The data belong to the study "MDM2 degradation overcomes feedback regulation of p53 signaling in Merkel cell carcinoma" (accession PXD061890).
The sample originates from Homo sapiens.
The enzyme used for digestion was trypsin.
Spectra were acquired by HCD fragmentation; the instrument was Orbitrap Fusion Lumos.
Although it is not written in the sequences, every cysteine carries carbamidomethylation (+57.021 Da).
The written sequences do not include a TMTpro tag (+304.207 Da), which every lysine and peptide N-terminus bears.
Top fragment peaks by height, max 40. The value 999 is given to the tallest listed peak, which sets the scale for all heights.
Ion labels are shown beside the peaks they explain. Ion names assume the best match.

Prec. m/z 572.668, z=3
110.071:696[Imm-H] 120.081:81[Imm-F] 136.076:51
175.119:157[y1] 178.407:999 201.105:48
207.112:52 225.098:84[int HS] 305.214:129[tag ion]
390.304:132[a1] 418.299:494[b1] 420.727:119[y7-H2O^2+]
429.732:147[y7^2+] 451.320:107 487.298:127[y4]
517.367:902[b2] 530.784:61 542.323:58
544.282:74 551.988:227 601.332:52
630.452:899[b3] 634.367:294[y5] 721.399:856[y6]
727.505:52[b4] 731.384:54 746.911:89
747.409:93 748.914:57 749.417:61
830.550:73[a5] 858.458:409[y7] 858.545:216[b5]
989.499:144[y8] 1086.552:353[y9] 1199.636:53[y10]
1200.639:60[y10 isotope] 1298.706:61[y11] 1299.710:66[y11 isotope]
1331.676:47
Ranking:
1. IVLPMHSFAQLR - 99%
Matched intensity: 76%; Bonds covered: 9 of 11; Taxon: Homo sapiens; Observed mass: 1714.982 Da; Order not shown by the fragments: A9-L11